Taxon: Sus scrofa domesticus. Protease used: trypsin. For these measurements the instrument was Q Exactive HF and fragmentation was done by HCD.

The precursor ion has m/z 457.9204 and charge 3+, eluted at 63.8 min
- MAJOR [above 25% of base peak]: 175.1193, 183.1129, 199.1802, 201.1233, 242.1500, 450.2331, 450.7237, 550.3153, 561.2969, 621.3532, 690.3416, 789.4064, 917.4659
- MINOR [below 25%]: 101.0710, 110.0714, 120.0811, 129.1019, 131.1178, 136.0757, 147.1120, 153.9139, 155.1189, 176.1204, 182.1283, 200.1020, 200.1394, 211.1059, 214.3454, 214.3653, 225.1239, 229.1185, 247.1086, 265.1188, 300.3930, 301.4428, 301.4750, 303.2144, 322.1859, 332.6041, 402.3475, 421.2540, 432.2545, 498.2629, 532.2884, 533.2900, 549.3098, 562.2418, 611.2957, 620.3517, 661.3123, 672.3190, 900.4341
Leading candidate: EVLLQVEEERK
P(correct): 0.99
Mods: none; Molecular formula: C59H102N16O21; Precursor error: -0.9 ppm; Cleavages seen: 8 of 10; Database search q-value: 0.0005; Neutral mass: 1370.739 Da; Stretches of unproven order: E1-V2
Ions assigned: 101.0710 -> immonium Q | 129.1019 -> y_1-H2O | 147.1120 -> y_1 | 201.1233 -> a_2 | 211.1059 -> b_2-H2O | 229.1185 -> b_2 | 303.2144 -> y_2 | 432.2545 -> y_3 | 450.2331 -> y_7-H2O²⁺ | 450.7237 -> y_7-NH3²⁺ | 561.2969 -> y_4 | 690.3416 -> y_5 | 789.4064 -> y_6 | 900.4341 -> y_7-NH3 | 917.4659 -> y_7